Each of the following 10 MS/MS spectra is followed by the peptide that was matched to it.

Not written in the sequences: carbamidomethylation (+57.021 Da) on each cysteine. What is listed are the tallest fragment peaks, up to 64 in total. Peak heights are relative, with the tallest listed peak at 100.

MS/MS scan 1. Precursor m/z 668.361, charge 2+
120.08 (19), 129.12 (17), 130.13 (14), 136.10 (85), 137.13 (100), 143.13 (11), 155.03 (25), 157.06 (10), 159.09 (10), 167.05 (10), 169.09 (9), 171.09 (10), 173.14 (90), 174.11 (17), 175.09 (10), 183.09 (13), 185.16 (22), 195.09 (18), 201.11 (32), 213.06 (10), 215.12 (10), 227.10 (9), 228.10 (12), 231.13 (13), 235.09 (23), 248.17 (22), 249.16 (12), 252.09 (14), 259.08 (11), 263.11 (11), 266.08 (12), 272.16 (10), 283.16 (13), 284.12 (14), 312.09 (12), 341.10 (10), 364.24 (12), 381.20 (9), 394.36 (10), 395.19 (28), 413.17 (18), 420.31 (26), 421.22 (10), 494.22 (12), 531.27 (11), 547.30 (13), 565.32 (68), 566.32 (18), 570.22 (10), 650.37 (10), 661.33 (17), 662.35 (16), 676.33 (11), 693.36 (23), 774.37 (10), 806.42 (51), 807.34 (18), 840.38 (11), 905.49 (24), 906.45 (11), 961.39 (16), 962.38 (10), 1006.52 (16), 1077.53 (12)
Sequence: EEATVLQPPVSR[+10.0083], 0.99
Elemental formula: C51[13C]6H96N12[15N]4O20 | Precursor neutral mass: 1334.707 Da
Assigned peaks: 167.05: y1-H2O | 185.16: y1 | 231.13: a2 | 259.08: b2 | 272.16: y2 | 312.09: b3-H2O | 413.17: b4-H2O | 547.30: y5-H2O | 565.32: y5 | 566.32: y5 M+1 | 676.33: y6-NH3 | 693.36: y6 | 806.42: y7 | 807.34: y7 M+1 | 905.49: y8 | 906.45: y8 M+1 | 1006.52: y9 | 1077.53: y10

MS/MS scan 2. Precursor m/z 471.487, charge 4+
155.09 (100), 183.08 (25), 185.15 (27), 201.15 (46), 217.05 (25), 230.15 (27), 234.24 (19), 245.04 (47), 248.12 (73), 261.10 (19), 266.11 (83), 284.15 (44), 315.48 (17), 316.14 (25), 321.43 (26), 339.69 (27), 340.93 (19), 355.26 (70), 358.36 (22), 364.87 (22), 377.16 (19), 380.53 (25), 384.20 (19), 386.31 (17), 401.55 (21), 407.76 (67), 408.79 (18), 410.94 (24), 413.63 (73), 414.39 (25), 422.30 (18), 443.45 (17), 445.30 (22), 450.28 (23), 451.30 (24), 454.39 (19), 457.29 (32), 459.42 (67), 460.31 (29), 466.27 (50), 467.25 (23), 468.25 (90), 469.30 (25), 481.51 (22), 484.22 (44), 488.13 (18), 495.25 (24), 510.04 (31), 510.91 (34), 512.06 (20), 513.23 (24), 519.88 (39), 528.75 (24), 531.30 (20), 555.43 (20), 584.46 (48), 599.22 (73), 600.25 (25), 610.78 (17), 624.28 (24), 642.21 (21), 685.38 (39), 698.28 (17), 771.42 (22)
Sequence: EK[+8.0142]K[+8.0142]EEEK[+8.0142]MEVDEAEK[+8.0142], 0.99
Elemental formula: C52[13C]24H127N11[15N]8O32S | Precursor neutral mass: 1881.919 Da
Assigned peaks: 155.09: y1 | 248.12: b2-H2O | 266.11: b2 | 284.15: y2 | 355.26: y3 | 384.20: b3-H2O | 454.39: b7-H2O^2+ | 484.22: y4 | 513.23: b4-H2O | 528.75: b8^2+ | 531.30: b4 | 599.22: y5 | 600.25: y5 M+1 | 698.28: y6

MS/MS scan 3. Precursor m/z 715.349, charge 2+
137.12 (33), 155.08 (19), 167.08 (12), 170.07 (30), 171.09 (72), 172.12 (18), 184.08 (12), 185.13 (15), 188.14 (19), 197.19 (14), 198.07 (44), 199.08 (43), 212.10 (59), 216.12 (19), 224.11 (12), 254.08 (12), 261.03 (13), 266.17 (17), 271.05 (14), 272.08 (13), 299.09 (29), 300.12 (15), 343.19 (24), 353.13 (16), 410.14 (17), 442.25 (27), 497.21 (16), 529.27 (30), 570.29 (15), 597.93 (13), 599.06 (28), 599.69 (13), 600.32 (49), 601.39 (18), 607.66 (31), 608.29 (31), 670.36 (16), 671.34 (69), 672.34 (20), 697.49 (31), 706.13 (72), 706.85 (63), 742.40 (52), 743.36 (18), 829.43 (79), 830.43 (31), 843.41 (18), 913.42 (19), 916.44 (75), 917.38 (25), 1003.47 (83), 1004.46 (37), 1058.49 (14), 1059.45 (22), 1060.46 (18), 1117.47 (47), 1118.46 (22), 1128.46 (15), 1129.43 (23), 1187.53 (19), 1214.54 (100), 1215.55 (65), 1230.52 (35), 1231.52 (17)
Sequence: QSPNSSSAAASVASR[+10.0083], 0.99
Elemental formula: C49[13C]6H94N16[15N]4O24 | Precursor neutral mass: 1428.683 Da
Assigned peaks: 167.08: y1-H2O | 185.13: y1 | 188.14: a2 | 198.07: b2-H2O | 216.12: b2 | 254.08: y2-H2O | 343.19: y3 | 410.14: b4-NH3 | 442.25: y4 | 497.21: b5-NH3 | 529.27: y5 | 600.32: y6 | 601.39: y6 M+1 | 608.29: y13^2+ | 671.34: y7 | 672.34: y7 M+1 | 706.13: precursor-H2O^2+ | 742.40: y8 | 743.36: y8 M+1 | 829.43: y9 | 916.44: y10 | 917.38: y10 M+1 | 1003.47: y11 | 1004.46: y11 M+1 | 1059.45: a12 | 1117.47: y12 | 1118.46: y12 M+1 | 1214.54: y13 | 1215.55: y13 M+1

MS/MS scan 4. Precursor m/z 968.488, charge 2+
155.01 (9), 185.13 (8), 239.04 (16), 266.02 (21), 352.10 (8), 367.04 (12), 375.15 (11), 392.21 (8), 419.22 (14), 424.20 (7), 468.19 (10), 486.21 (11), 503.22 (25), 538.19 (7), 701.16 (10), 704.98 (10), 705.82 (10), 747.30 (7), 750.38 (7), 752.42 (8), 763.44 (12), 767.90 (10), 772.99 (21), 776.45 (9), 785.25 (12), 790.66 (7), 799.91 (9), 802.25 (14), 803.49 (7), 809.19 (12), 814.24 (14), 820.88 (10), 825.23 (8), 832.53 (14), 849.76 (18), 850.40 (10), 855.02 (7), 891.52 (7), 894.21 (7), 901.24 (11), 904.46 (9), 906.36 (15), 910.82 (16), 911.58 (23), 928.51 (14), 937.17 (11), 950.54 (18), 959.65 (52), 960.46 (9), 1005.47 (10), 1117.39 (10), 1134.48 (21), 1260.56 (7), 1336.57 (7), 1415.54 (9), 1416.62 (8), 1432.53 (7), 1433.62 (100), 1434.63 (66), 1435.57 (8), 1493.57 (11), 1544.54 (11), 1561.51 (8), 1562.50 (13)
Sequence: K[+8.0142]THQPSDEVGTSIEHPR[+10.0083], 0.99
Elemental formula: C68[13C]12H128N20[15N]6O29 | Precursor neutral mass: 1934.961 Da
Assigned peaks: 185.13: y1 | 375.15: b3 | 419.22: y3 | 486.21: b4-NH3 | 503.22: b4 | 750.38: b14-H2O^2+ | 785.25: b7-NH3 | 802.25: b7 | 849.76: y15^2+ | 891.52: y16-H2O^2+ | 906.36: y8 | 959.65: precursor-H2O^2+ | 1005.47: y9 | 1134.48: y10 | 1336.57: y12 | 1433.62: y13 | 1434.63: y13 M+1

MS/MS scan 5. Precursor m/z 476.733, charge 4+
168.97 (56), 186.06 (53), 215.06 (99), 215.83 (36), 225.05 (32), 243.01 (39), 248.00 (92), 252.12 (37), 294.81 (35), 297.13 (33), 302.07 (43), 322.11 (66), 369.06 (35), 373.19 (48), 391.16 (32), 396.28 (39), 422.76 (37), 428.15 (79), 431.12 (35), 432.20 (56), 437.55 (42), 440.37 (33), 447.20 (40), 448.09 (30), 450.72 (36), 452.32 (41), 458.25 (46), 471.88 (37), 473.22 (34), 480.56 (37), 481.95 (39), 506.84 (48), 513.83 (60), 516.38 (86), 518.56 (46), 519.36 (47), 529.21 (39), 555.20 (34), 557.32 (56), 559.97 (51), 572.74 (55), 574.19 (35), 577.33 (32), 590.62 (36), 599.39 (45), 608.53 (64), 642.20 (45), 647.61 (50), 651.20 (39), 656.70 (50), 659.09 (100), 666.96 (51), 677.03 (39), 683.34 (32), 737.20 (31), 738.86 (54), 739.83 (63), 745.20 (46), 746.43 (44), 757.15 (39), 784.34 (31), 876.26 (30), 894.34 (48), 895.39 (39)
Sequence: LEGQCTALHHDKHETK, 0.99
Elemental formula: C79H126N26O27S | Precursor neutral mass: 1902.903 Da
Assigned peaks: 215.06: a2 | 243.01: b2 | 248.00: y2 | 428.15: b4 | 516.38: y8^2+ | 572.74: y9^2+ | 574.19: b10^2+ | 608.53: y10^2+ | 642.20: y5 | 659.09: y11^2+ | 738.86: y12^2+ | 757.15: y6 | 876.26: y7-H2O | 894.34: y7

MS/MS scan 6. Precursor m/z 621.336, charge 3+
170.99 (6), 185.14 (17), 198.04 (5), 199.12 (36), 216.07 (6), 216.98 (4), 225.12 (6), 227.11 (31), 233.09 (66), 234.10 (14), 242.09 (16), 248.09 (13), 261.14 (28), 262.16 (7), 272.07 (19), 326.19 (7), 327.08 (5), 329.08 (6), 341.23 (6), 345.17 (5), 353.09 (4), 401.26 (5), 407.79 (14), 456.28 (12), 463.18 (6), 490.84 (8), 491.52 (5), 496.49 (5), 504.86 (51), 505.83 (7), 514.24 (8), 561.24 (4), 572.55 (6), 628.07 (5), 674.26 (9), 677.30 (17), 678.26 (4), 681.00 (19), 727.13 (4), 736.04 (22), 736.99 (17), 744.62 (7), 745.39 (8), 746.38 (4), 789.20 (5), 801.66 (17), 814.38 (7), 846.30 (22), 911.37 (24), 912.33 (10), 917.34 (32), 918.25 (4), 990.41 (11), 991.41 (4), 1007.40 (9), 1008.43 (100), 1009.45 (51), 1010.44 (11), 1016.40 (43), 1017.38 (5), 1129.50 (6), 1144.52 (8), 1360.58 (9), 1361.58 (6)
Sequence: FIIQSEK[+8.0142]PPHYLESR[+10.0083], 0.99
Elemental formula: C73[13C]12H130N16[15N]6O24 | Precursor neutral mass: 1860.986 Da
Assigned peaks: 185.14: y1 | 233.09: a2 | 261.14: b2 | 272.07: y2 | 401.26: y3 | 407.79: y6^2+ | 456.28: y7^2+ | 504.86: y8^2+ | 514.24: y4 | 561.24: a5 | 677.30: y5 | 678.26: y5 M+1 | 681.00: y11^2+ | 736.04: y12-H2O^2+ | 801.66: y13^2+ | 814.38: y6 | 911.37: y7 | 912.33: y7 M+1 | 990.41: y8-H2O | 1008.43: y8 | 1009.45: y8 M+1 | 1144.52: y9 | 1360.58: y11 | 1361.58: y11 M+1

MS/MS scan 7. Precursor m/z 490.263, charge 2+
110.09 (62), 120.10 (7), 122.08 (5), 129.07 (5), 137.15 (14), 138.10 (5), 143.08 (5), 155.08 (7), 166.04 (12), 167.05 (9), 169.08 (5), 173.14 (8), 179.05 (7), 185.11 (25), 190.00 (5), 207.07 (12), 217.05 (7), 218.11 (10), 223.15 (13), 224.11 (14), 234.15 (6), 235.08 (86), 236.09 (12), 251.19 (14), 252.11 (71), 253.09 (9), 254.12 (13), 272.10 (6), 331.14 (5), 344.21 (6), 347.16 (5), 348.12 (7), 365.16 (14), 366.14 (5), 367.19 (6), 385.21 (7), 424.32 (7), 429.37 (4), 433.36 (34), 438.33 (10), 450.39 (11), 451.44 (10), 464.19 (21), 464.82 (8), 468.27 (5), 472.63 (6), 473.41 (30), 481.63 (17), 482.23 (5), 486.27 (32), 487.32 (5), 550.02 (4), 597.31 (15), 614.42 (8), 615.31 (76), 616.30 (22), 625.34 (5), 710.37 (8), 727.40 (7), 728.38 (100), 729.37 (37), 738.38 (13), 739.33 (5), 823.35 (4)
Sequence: NHLETLSR[+10.0083], 0.99
Elemental formula: C34[13C]6H68N10[15N]4O14 | Precursor neutral mass: 978.511 Da
Assigned peaks: 110.09: immonium H | 185.11: y1 | 224.11: a2 | 234.15: b2-H2O | 235.08: b2-NH3 | 252.11: b2 | 254.12: y2-H2O | 272.10: y2 | 347.16: b3-H2O | 348.12: b3-NH3 | 365.16: b3 | 366.14: b3 M+1 | 367.19: y3-H2O | 385.21: y3 | 433.36: y7^2+ | 468.27: y4-H2O | 486.27: y4 | 487.32: y4 M+1 | 597.31: y5-H2O | 615.31: y5 | 616.30: y5 M+1 | 710.37: y6-H2O | 728.38: y6 | 729.37: y6 M+1

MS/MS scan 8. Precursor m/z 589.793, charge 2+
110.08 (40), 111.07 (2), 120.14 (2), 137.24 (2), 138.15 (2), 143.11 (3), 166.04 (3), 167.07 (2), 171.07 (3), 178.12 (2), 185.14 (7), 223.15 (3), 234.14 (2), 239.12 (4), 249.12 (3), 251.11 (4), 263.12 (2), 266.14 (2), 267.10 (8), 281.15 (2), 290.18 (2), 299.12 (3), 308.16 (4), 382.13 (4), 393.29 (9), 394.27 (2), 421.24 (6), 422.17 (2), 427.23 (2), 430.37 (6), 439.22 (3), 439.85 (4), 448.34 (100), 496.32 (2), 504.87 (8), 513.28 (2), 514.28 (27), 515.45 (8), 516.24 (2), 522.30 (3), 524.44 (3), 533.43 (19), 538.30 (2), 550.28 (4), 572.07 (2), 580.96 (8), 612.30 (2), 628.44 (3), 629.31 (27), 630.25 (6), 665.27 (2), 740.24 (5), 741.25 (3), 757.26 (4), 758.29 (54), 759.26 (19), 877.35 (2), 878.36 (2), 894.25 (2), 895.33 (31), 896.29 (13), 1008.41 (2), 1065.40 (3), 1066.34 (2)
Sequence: LGIHEDSQNR[+10.0083], 0.99
Elemental formula: C41[13C]6H77N13[15N]4O18 | Precursor neutral mass: 1177.571 Da
Assigned peaks: 110.08: immonium H | 143.11: a2 | 171.07: b2 | 185.14: y1 | 266.14: b3-H2O | 267.10: b3-NH3 or b5-H2O^2+ | 281.15: y2-H2O | 299.12: y2 | 393.29: a4 | 421.24: b4 | 422.17: b4 M+1 | 427.23: y3 | 448.34: y7^2+ | 504.87: y8^2+ | 514.28: y4 | 515.45: y4 M+1 | 522.30: a5 | 533.43: y9^2+ | 550.28: b5 | 580.96: precursor-H2O^2+ | 612.30: y5-NH3 | 629.31: y5 | 630.25: y5 M+1 | 665.27: b6 | 740.24: y6-H2O | 758.29: y6 | 759.26: y6 M+1 | 877.35: y7-H2O | 895.33: y7 | 896.29: y7 M+1 | 1008.41: y8 | 1065.40: y9 | 1066.34: y9 M+1

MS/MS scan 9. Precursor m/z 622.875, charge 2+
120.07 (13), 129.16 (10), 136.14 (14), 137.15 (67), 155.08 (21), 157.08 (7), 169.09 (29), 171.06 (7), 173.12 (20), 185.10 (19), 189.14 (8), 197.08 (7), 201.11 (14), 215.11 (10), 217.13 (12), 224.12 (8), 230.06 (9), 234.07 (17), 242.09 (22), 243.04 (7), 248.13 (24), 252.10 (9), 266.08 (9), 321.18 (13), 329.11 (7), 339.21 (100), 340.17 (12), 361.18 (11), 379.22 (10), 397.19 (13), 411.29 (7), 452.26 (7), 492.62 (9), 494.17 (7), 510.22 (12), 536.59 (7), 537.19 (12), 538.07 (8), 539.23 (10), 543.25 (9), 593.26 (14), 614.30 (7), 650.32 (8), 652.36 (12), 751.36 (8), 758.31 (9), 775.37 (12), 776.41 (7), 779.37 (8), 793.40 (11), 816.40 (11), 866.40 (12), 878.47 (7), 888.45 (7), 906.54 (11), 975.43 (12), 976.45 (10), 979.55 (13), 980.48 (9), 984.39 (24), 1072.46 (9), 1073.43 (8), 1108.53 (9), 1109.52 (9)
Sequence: K[+8.0142]EIDVISIPSK[+8.0142], 0.99
Elemental formula: C43[13C]12H97N9[15N]4O18 | Precursor neutral mass: 1243.735 Da
Assigned peaks: 137.15: y1-H2O | 155.08: y1 | 224.12: y2-H2O | 242.09: y2 | 248.13: b2-H2O | 266.08: b2 | 321.18: y3-H2O | 339.21: y3 | 361.18: b3-H2O | 379.22: b3 | 397.19: b7^2+ | 452.26: y4 | 494.17: b4 | 539.23: y5 | 593.26: b5 | 652.36: y6 | 751.36: y7 | 775.37: b7-H2O | 793.40: b7 | 866.40: y8 | 878.47: a8 | 888.45: b8-H2O | 906.54: b8 | 979.55: y9 | 980.48: y9 M+1 | 1108.53: y10

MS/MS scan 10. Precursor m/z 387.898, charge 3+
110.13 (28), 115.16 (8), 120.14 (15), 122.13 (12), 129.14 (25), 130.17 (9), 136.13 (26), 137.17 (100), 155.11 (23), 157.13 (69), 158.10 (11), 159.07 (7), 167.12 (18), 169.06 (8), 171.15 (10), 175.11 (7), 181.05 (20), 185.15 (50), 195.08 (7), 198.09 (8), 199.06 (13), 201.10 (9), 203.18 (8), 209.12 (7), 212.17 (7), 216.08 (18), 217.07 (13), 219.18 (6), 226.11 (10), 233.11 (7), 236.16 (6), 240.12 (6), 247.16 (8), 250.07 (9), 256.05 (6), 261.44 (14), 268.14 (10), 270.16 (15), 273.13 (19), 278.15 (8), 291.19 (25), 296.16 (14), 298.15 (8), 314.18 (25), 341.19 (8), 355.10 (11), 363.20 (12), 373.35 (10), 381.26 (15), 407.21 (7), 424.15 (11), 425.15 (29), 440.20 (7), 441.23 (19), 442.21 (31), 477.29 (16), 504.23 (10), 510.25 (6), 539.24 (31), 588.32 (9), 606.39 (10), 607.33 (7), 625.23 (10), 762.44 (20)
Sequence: ALSQGVESVK[+8.0142]K[+8.0142], 0.99
Elemental formula: C37[13C]12H88N10[15N]4O17 | Precursor neutral mass: 1160.672 Da
Assigned peaks: 137.17: y1-H2O | 155.11: y1 | 157.13: a2 | 167.12: b2-H2O | 185.15: b2 | 291.19: y2 | 440.20: b5-NH3 | 477.29: y4 | 504.23: b10^2+ | 606.39: y5 | 762.44: y7

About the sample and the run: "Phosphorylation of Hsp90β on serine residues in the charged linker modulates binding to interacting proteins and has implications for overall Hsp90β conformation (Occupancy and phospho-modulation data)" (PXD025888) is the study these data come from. Derived from Homo sapiens. Measurements were performed with Orbitrap Fusion as the instrument. Low-resolution MS/MS; allow 0.5 m/z on fragment masses.